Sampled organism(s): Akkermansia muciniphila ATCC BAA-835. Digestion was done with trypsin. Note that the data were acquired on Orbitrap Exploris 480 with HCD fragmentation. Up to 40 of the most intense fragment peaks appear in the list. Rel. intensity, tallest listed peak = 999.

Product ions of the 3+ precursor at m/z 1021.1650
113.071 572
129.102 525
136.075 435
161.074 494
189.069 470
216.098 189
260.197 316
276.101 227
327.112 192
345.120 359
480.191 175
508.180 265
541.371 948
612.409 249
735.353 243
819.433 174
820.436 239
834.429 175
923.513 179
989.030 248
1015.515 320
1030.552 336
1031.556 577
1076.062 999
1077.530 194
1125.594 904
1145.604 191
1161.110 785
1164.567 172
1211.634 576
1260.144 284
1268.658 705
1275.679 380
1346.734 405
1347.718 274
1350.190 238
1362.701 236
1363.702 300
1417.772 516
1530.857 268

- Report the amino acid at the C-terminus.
  Lysine, written K.

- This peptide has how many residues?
  The peptide is 28 residues long.

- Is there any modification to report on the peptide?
  Yes, it bears propionamide on C10.

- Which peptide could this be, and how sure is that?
  GMSSYNTAVC(pam)MMALLAANKEEYAPAILK
Est. probability: 90%

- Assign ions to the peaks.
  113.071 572 n/a
129.102 525 y1-H2O
136.075 435 imm Y
161.074 494 a2
189.069 470 b2
216.098 189 int. NT
260.197 316 y2
276.101 227 b3
327.112 192 n/a
345.120 359 b4-H2O
480.191 175 n/a
508.180 265 n/a
541.371 948 y5
612.409 249 y6
735.353 243 n/a
819.433 174 n/a
820.436 239 n/a
834.429 175 n/a
923.513 179 y17 2+
989.030 248 y18 2+
1015.515 320 n/a
1030.552 336 n/a
1031.556 577 n/a
1076.062 999 y19 2+
1077.530 194 n/a
1125.594 904 y20 2+
1145.604 191 n/a
1161.110 785 y21 2+
1164.567 172 n/a
1211.634 576 y22 2+
1260.144 284 y23-NH3 2+
1268.658 705 y23 2+
1275.679 380 n/a
1346.734 405 y12
1347.718 274 n/a
1350.190 238 y24 2+
1362.701 236 n/a
1363.702 300 n/a
1417.772 516 y13
1530.857 268 y14

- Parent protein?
  Cycloartenol synthase-like protein (Amuc_0525, B2UNZ3), residues 116 to 143.